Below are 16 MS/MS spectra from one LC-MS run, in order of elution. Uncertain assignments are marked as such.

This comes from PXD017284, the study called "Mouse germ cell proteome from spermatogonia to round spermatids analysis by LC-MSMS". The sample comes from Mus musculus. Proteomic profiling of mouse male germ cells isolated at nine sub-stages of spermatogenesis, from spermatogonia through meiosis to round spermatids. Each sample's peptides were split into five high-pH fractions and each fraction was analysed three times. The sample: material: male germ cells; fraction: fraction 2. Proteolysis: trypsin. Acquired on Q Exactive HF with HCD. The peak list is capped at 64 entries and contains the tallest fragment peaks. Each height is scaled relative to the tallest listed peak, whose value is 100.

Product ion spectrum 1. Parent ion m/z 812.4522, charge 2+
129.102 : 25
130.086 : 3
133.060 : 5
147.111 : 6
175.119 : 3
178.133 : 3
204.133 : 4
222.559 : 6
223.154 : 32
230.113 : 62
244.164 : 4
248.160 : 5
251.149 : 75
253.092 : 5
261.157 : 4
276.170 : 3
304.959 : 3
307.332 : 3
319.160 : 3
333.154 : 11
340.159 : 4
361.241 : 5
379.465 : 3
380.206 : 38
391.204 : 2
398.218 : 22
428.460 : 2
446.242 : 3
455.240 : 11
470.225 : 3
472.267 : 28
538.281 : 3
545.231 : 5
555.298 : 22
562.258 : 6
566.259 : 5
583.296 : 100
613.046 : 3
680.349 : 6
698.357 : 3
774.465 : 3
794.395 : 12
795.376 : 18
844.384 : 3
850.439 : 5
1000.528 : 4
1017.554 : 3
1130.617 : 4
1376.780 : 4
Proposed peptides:
* IKDHLQN(deam)GKLDLTK, more likely than not, 80%
Fragment ions: [(147.111, "y1+"), (248.160, "y2+"), (361.241, "y3+"), (774.465, "y7+"), (1017.554, "y9+"), (850.439, "b7+"), (1376.780, "b12+"), (129.102, "y1-H2O+"), (130.086, "y1-NH3+"), (1000.528, "y9-NH3+"), (1130.617, "b10-H2O+")]

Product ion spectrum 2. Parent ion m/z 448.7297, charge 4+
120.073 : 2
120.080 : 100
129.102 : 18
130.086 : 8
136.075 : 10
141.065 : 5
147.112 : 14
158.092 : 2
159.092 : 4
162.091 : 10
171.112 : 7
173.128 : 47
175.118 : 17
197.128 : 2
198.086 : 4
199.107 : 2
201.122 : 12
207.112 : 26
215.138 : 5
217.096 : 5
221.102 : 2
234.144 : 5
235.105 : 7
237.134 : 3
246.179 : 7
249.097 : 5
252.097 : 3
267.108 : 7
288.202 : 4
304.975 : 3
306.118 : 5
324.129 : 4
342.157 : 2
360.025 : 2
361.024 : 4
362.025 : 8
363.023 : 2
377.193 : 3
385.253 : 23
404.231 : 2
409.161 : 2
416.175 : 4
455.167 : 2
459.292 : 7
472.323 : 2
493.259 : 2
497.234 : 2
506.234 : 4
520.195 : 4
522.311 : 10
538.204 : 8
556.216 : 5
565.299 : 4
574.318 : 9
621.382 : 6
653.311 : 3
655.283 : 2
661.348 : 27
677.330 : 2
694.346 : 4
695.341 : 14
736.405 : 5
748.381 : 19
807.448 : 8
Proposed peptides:
* EHGMTVQSIADVHPIR at M+2, almost certain, 99%
Fragment ions: [(175.118, "y1+"), (288.202, "y2+"), (385.253, "y3+"), (522.311, "y4+"), (621.382, "y5+"), (736.405, "y6+"), (807.448, "y7+"), (267.108, "b2+"), (324.129, "b3+"), (455.167, "b4+"), (556.216, "b5+"), (655.283, "b6+"), (158.092, "y1-NH3+"), (249.097, "b2-H2O+"), (306.118, "b3-H2O+"), (538.204, "b5-H2O+")]

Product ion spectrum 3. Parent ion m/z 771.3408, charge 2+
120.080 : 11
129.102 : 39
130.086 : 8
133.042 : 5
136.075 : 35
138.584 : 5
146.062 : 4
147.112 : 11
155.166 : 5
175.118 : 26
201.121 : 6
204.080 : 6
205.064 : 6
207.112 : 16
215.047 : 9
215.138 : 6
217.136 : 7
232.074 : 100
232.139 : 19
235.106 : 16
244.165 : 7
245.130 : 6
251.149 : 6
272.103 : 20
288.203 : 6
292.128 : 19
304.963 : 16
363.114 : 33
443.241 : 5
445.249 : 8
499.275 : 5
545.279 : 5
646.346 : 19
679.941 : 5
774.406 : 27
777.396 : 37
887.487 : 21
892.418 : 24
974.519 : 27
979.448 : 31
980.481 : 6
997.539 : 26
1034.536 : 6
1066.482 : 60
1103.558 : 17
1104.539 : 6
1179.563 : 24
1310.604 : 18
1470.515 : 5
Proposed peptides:
* AC(cam)MLSSN(deam)GFQNVGR, almost certain, 99%
Fragment ions: [(175.118, "y1+"), (232.139, "y2+"), (445.249, "y4+"), (777.396, "y7+"), (892.418, "y8+"), (979.448, "y9+"), (1066.482, "y10+"), (1179.563, "y11+"), (1310.604, "y12+"), (232.074, "b2+"), (363.114, "b3+"), (204.080, "a2+"), (201.121, "internal LS"), (217.136, "internal ML-CO"), (245.130, "internal ML"), (120.080, "imm. F"), (133.042, "imm. C(cam)")]

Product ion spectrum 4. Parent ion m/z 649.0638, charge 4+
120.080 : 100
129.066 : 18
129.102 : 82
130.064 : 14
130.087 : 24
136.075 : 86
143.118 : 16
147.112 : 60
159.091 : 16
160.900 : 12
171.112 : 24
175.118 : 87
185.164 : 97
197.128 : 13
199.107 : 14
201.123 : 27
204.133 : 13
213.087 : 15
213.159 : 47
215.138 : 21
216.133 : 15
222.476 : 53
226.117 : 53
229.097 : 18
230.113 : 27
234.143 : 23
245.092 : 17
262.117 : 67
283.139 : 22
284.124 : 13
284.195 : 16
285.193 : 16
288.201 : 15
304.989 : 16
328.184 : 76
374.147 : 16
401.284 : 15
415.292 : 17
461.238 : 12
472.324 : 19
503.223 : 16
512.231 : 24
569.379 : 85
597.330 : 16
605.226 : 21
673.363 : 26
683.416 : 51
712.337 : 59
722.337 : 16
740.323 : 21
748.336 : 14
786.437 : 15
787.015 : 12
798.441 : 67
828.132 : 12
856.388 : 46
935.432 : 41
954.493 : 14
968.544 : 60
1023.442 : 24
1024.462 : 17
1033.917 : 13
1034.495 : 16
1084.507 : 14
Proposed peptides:
* TQAQHSSPGEMASSPQGLDNPALLR at M+1, almost certain, 99%
Fragment ions: [(175.118, "y1+"), (288.201, "y2+"), (401.284, "y3+"), (472.324, "y4+"), (569.379, "y5+"), (285.193, "y5++"), (683.416, "y6+"), (798.441, "y7+"), (968.544, "y9+"), (597.330, "y11++"), (230.113, "b2+"), (740.323, "b7+"), (1023.442, "b10+"), (512.231, "b10++"), (213.087, "b2-NH3+"), (283.139, "b3-H2O+"), (284.124, "b3-NH3+"), (503.223, "b10-H2O++"), (712.337, "a7+")]

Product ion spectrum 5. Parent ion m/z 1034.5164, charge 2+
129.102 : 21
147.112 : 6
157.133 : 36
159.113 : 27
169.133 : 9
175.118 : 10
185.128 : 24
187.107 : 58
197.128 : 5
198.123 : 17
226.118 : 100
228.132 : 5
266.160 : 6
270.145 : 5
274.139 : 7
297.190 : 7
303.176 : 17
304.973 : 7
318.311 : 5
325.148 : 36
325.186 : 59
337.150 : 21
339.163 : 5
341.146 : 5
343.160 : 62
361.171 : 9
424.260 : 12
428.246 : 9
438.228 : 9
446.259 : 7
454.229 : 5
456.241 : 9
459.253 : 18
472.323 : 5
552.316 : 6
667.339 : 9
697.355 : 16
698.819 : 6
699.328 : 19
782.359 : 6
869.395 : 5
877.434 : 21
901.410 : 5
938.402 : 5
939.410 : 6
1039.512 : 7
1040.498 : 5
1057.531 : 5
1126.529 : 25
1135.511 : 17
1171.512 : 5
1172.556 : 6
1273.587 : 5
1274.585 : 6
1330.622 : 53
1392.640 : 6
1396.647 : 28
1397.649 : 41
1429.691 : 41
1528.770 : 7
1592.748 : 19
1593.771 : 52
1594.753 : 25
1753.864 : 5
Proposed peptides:
* AIEPQVVGFSGLSDDKNYK at M+1, almost certain, 99%
Fragment ions: [(147.112, "y1+"), (552.316, "y4+"), (667.339, "y5+"), (782.359, "y6+"), (869.395, "y7+"), (1039.512, "y9+"), (1126.529, "y10+"), (1273.587, "y11+"), (1330.622, "y12+"), (1429.691, "y13+"), (1528.770, "y14+"), (1753.864, "y16+"), (877.434, "y16++"), (185.128, "b2+"), (129.102, "y1-H2O+"), (157.133, "a2+"), (325.186, "internal PQV"), (454.229, "internal EPQV"), (1274.585, "y11+ isotope")]

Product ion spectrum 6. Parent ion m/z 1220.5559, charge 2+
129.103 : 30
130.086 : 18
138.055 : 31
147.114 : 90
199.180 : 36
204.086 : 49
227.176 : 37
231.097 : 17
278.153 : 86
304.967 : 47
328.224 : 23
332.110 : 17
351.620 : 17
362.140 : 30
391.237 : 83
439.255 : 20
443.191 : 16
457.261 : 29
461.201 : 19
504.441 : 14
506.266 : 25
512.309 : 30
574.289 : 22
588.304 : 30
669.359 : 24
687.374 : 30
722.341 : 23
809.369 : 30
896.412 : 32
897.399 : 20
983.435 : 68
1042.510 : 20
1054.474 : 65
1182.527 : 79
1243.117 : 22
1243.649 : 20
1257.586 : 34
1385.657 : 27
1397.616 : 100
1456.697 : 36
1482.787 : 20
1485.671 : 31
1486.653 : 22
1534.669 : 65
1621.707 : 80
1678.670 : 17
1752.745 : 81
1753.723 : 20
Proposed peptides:
* LLTEMVMSHSQGAASSSSEDLMK at M+1, almost certain, 99%
Fragment ions: [(147.114, "y1+"), (278.153, "y2+"), (391.237, "y3+"), (506.266, "y4+"), (722.341, "y6+"), (809.369, "y7+"), (896.412, "y8+"), (983.435, "y9+"), (1054.474, "y10+"), (1182.527, "y12+"), (1397.616, "y14+"), (1534.669, "y15+"), (1621.707, "y16+"), (1752.745, "y17+"), (227.176, "b2+"), (328.224, "b3+"), (457.261, "b4+"), (588.304, "b5+"), (687.374, "b6+"), (1042.510, "b9+"), (1257.586, "b11+"), (1385.657, "b13+"), (1456.697, "b14+"), (129.103, "y1-H2O+"), (130.086, "y1-NH3+"), (439.255, "b4-H2O+"), (669.359, "b6-H2O+"), (199.180, "a2+"), (231.097, "internal TE"), (332.110, "internal SED"), (362.140, "internal TEM")]

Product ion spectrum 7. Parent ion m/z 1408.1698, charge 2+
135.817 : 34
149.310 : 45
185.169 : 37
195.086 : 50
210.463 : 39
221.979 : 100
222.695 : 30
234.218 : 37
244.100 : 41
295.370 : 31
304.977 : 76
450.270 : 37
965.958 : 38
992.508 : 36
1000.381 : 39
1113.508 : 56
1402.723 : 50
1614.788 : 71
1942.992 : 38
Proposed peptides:
* GHSTC(cam)LSEGALSPDGTVLATASHDGFVK at M+1, about even, 60%
Fragment ions: [(450.270, "y4+"), (1402.723, "y14+"), (1614.788, "y16+"), (1942.992, "y20+"), (195.086, "b2+"), (1113.508, "b11+")]

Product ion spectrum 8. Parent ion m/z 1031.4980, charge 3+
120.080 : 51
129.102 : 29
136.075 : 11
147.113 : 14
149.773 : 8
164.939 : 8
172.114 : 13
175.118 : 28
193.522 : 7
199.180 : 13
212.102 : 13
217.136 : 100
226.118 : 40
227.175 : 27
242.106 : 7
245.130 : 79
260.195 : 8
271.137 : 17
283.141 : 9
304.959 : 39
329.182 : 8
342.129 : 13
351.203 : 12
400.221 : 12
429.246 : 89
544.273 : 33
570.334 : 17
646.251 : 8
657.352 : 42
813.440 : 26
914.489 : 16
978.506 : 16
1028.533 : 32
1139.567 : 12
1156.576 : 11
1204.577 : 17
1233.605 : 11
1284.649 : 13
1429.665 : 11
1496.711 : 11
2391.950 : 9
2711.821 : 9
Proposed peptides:
* MLFPDEKEFTAGQTGGPQQNTGVLDGPQK at M+2, highly likely, 90%
Fragment ions: [(147.113, "y1+"), (429.246, "y4+"), (544.273, "y5+"), (657.352, "y6+"), (329.182, "y6++"), (813.440, "y8+"), (914.489, "y9+"), (1028.533, "y10+"), (1156.576, "y11+"), (1284.649, "y12+"), (245.130, "b2+"), (129.102, "y1-H2O+"), (1139.567, "y11-NH3+"), (217.136, "a2+"), (212.102, "internal GGP"), (226.118, "internal PQ"), (283.141, "internal GPQ"), (342.129, "internal PDE"), (120.080, "imm. F")]

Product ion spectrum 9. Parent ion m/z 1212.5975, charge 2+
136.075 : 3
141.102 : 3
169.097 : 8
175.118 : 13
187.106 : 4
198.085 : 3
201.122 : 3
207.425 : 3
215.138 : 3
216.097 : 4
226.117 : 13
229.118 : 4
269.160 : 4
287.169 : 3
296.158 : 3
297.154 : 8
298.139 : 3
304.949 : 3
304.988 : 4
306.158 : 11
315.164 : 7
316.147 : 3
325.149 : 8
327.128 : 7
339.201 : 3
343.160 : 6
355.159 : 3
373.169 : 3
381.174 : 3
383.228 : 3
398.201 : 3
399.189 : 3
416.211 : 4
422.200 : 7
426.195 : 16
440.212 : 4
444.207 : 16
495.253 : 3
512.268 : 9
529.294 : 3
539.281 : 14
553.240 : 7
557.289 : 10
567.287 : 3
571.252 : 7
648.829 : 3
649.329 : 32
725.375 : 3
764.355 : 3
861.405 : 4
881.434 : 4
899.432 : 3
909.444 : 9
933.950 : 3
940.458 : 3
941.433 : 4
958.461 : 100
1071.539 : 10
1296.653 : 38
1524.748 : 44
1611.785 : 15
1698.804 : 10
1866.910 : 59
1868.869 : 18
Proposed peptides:
* AGSVELPASSPMPQLPPDTLEMR at M+1, almost certain, 99%
Fragment ions: [(175.118, "y1+"), (306.158, "y2+"), (649.329, "y5+"), (764.355, "y6+"), (861.405, "y7+"), (958.461, "y8+"), (1071.539, "y9+"), (1296.653, "y11+"), (648.829, "y11++"), (1524.748, "y13+"), (1611.785, "y14+"), (1698.804, "y15+"), (1866.910, "y17+"), (933.950, "y17++"), (216.097, "b3+"), (315.164, "b4+"), (444.207, "b5+"), (557.289, "b6+"), (725.375, "b8+"), (899.432, "b10+"), (940.458, "y8-H2O+"), (941.433, "y8-NH3+"), (198.085, "b3-H2O+"), (297.154, "b4-H2O+"), (426.195, "b5-H2O+"), (539.281, "b6-H2O+"), (881.434, "b10-H2O+"), (287.169, "a4+"), (416.211, "a5+"), (529.294, "a6+"), (141.102, "internal PA-CO"), (169.097, "internal PA"), (187.106, "internal SV"), (201.122, "internal VE-CO"), (215.138, "internal TL"), (226.117, "internal PQ"), (229.118, "internal VE"), (298.139, "internal SVE-H2O"), (316.147, "internal SVE"), (339.201, "internal PQL"), (343.160, "internal PASS"), (373.169, "internal GSVE"), (440.212, "internal PASSP"), (571.252, "internal PASSPM")]

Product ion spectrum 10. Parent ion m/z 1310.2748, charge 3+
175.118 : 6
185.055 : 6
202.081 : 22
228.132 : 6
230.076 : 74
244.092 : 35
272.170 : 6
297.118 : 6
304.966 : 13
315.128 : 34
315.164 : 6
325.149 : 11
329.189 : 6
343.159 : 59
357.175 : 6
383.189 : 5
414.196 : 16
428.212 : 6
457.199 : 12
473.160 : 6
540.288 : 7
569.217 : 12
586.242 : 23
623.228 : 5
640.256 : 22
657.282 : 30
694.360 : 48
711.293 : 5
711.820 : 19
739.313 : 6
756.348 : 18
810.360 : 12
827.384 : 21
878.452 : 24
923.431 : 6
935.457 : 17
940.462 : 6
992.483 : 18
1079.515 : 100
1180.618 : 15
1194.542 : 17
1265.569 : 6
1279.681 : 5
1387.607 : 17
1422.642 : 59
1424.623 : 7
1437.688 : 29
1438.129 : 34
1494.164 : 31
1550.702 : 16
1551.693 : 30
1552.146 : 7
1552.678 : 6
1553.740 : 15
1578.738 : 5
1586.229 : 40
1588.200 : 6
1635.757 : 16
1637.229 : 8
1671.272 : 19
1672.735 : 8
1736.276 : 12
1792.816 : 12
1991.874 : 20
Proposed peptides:
* NDINEAVALLTNERPGLDYGGYEPMDSGGPSPGPGGGPR at M+2, almost certain, 99%
Fragment ions: [(175.118, "y1+"), (272.170, "y2+"), (329.189, "y3+"), (540.288, "y6+"), (694.360, "y8+"), (878.452, "y10+"), (935.457, "y11+"), (992.483, "y12+"), (1079.515, "y13+"), (1194.542, "y14+"), (1422.642, "y16+"), (711.820, "y16++"), (1551.693, "y17+"), (1991.874, "y21+"), (1265.569, "y26++"), (1494.164, "y30++"), (1550.702, "y31++"), (1586.229, "y32++"), (1635.757, "y33++"), (1671.272, "y34++"), (1792.816, "y36++"), (230.076, "b2+"), (343.159, "b3+"), (457.199, "b4+"), (586.242, "b5+"), (657.282, "b6+"), (756.348, "b7+"), (827.384, "b8+"), (940.462, "b9+"), (1424.623, "b26++"), (325.149, "b3-H2O+"), (569.217, "b5-NH3+"), (640.256, "b6-NH3+"), (739.313, "b7-NH3+"), (810.360, "b8-NH3+"), (923.431, "b9-NH3+"), (202.081, "a2+"), (315.164, "a3+"), (228.132, "internal IN"), (244.092, "internal NE"), (297.118, "internal NEA-H2O"), (315.128, "internal NEA"), (357.175, "internal INE"), (383.189, "internal PGLD"), (414.196, "internal NEAV"), (428.212, "internal INEA")]

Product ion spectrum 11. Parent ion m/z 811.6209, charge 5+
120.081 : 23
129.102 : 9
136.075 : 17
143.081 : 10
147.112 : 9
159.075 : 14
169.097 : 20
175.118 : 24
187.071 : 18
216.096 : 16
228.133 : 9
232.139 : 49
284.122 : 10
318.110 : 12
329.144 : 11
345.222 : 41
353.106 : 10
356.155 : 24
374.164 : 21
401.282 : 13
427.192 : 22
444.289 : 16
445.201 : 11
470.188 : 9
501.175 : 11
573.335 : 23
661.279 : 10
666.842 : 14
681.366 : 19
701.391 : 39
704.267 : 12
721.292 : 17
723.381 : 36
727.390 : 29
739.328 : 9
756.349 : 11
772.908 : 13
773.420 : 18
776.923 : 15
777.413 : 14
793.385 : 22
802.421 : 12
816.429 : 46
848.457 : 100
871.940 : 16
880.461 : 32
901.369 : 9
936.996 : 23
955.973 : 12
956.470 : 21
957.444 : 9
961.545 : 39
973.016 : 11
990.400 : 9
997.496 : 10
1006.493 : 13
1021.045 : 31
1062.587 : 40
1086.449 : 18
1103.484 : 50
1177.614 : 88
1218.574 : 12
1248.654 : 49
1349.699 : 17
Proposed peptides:
* VPAHISLLHVEQEVAGDDTPALQSVLESDTVREDLLR at M+2, highly likely, 90%
Fragment ions: [(175.118, "y1+"), (401.282, "y3+"), (666.842, "y11++"), (723.381, "y12++"), (772.908, "y13++"), (816.429, "y14++"), (880.461, "y15++"), (936.996, "y16++"), (1021.045, "y18++"), (727.390, "b13++"), (776.923, "b14++"), (955.973, "b18++"), (1006.493, "b19++"), (871.940, "y15-NH3++"), (997.496, "b19-H2O++"), (228.133, "internal VAG"), (956.470, "b18++ isotope")]

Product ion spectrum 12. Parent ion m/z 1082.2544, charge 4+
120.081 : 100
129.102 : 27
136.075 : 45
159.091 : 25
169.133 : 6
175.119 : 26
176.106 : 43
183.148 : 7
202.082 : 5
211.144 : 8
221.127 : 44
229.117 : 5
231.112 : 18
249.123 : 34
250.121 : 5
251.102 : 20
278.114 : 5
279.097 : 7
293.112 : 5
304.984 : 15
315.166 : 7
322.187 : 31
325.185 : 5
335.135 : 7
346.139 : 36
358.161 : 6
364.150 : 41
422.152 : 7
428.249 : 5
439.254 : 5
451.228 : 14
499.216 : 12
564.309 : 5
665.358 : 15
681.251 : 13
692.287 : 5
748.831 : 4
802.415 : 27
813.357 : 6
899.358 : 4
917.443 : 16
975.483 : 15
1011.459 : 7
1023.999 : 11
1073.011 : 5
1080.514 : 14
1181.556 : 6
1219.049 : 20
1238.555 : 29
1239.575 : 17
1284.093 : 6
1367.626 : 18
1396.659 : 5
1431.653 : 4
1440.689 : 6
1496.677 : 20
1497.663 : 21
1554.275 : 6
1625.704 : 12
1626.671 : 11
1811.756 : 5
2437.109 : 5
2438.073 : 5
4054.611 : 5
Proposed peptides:
* FTDYGNYEEVLLSNIKPVQTEAWEEEGTYDHTIEFR at M+3, highly likely, 90%
Fragment ions: [(175.119, "y1+"), (322.187, "y2+"), (451.228, "y3+"), (564.309, "y4+"), (665.358, "y5+"), (802.415, "y6+"), (917.443, "y7+"), (1080.514, "y8+"), (1181.556, "y9+"), (1367.626, "y11+"), (1496.677, "y12+"), (748.831, "y12++"), (1625.704, "y13+"), (813.357, "y13++"), (1811.756, "y14+"), (2437.109, "y20+"), (1219.049, "y20++"), (1396.659, "y23++"), (249.123, "b2+"), (364.150, "b3+"), (1431.653, "y24-NH3++"), (231.112, "b2-H2O+"), (346.139, "b3-H2O+"), (681.251, "b6-NH3+"), (221.127, "a2+"), (202.082, "internal SN"), (229.117, "internal EV"), (250.121, "internal NY-CO"), (251.102, "internal DY-CO"), (278.114, "internal NY"), (279.097, "internal DY"), (293.112, "internal YE"), (315.166, "internal LSN"), (325.185, "internal PVQ"), (335.135, "internal YGN"), (358.161, "internal EEV"), (422.152, "internal YEE"), (428.249, "internal LLSN"), (120.081, "imm. F"), (136.075, "imm. Y"), (159.091, "imm. W")]

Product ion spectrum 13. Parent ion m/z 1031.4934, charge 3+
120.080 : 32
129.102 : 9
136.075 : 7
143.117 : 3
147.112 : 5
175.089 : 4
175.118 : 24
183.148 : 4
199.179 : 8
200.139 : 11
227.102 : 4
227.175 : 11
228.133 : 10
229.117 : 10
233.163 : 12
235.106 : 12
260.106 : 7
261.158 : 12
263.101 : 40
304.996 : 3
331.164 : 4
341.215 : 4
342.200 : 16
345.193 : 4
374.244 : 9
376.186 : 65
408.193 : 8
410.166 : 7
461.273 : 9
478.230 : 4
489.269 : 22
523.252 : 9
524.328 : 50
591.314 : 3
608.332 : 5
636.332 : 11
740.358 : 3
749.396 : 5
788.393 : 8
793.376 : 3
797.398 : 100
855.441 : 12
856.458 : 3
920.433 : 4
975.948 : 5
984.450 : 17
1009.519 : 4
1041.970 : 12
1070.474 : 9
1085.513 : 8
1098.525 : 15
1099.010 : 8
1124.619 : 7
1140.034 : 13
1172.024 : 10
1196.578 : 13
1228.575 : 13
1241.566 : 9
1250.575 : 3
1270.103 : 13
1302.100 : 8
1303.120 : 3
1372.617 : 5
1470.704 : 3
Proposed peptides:
* FDLLFIM(ox)LDQMDPEQDREISDHVLR at M+1, almost certain, 99%
Fragment ions: [(175.118, "y1+"), (524.328, "y4+"), (1124.619, "y9+"), (797.398, "y13++"), (920.433, "y15++"), (984.450, "y16++"), (1041.970, "y17++"), (1098.525, "y18++"), (1172.024, "y19++"), (1228.575, "y20++"), (1302.100, "y21++"), (263.101, "b2+"), (376.186, "b3+"), (489.269, "b4+"), (636.332, "b5+"), (1009.519, "b8+"), (740.358, "y12-NH3++"), (788.393, "y13-H2O++"), (975.948, "y16-NH3++"), (1140.034, "y19-CH4SO++"), (1196.578, "y20-CH4SO++"), (1270.103, "y21-CH4SO++"), (235.106, "a2+"), (461.273, "a4+"), (199.179, "internal LL-CO"), (227.102, "internal PE"), (227.175, "internal LL"), (229.117, "internal DL"), (233.163, "internal LF-CO"), (260.106, "internal QM"), (261.158, "internal LF"), (342.200, "internal DLL"), (374.244, "internal LLF"), (408.193, "internal FIM(ox)"), (120.080, "imm. F")]

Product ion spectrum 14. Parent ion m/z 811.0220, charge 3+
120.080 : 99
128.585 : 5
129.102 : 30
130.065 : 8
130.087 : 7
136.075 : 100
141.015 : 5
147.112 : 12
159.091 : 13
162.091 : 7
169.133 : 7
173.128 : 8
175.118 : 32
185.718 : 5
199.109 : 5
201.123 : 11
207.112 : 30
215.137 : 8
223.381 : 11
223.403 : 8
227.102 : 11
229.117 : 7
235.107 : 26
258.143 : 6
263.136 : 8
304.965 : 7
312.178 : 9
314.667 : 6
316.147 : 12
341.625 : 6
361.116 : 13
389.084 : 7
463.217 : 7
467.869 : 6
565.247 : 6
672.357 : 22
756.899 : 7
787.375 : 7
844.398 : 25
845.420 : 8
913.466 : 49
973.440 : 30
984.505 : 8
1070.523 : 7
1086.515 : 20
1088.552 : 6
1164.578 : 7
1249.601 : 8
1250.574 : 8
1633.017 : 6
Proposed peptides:
* FSLDVC(cam)EAMEYLEGN(deam)NFVHR, highly likely, 95%
Fragment ions: [(175.118, "y1+"), (312.178, "y2+"), (672.357, "y5+"), (787.375, "y6+"), (844.398, "y7+"), (973.440, "y8+"), (1086.515, "y9+"), (1249.601, "y10+"), (235.107, "b2+"), (463.217, "b4+"), (207.112, "a2+"), (173.128, "internal SL-CO"), (201.123, "internal SL"), (229.117, "internal LD"), (316.147, "internal SLD"), (361.116, "internal C(cam)EA"), (120.080, "imm. F"), (136.075, "imm. Y")]

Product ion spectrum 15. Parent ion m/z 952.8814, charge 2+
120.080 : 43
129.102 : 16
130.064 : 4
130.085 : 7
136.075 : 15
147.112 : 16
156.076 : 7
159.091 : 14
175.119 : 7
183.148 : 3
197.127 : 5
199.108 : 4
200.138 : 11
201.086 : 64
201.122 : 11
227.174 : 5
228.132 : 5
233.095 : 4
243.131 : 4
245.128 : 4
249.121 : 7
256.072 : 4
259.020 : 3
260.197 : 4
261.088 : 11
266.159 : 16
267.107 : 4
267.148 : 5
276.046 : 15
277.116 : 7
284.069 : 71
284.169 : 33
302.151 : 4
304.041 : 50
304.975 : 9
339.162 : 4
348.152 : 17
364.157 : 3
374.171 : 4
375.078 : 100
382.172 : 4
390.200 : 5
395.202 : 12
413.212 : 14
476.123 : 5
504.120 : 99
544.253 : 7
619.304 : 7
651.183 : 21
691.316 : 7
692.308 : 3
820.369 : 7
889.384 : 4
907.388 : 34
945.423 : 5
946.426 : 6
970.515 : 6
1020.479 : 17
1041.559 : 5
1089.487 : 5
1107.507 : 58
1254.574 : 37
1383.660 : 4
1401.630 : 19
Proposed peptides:
* C(pyrocam)C(cam)AEFFSLSEFMEHK, highly likely, 90%
Fragment ions: [(147.112, "y1+"), (284.169, "y2+"), (413.212, "y3+"), (544.253, "y4+"), (691.316, "y5+"), (820.369, "y6+"), (907.388, "y7+"), (1020.479, "y8+"), (1107.507, "y9+"), (1254.574, "y10+"), (1401.630, "y11+"), (304.041, "b2+"), (375.078, "b3+"), (504.120, "b4+"), (651.183, "b5+"), (129.102, "y1-H2O+"), (130.085, "y1-NH3+"), (266.159, "y2-H2O+"), (267.148, "y2-NH3+"), (395.202, "y3-H2O+"), (889.384, "y7-H2O+"), (1089.487, "y9-H2O+"), (276.046, "a2+"), (476.123, "a4+"), (201.086, "internal AE"), (201.122, "internal SL"), (233.095, "internal ME-CO"), (249.121, "internal EF-CO"), (261.088, "internal ME"), (267.107, "internal EH"), (277.116, "internal EF"), (348.152, "internal AEF"), (382.172, "internal FFS"), (120.080, "imm. F")]

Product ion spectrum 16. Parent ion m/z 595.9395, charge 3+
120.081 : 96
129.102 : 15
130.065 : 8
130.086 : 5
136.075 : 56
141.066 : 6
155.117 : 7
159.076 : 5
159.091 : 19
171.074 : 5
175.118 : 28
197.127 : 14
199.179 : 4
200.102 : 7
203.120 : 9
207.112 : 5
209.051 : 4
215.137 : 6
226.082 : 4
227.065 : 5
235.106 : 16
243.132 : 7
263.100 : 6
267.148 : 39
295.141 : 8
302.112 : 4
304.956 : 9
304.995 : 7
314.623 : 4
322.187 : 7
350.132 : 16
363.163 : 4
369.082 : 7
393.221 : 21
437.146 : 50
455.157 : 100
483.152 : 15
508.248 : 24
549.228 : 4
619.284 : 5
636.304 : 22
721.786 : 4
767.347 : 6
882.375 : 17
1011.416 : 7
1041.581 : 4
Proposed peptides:
* ADYAQLLEDMQN(deam)AFR, almost certain, 98%
Fragment ions: [(175.118, "y1+"), (322.187, "y2+"), (393.221, "y3+"), (508.248, "y4+"), (636.304, "y5+"), (767.347, "y6+"), (882.375, "y7+"), (1011.416, "y8+"), (350.132, "b3+"), (549.228, "b5+"), (619.284, "y5-NH3+"), (159.076, "a2+"), (200.102, "internal AQ"), (207.112, "internal YA-CO"), (215.137, "internal LE-CO"), (235.106, "internal YA"), (243.132, "internal LE"), (363.163, "internal YAQ"), (120.081, "imm. F"), (136.075, "imm. Y")]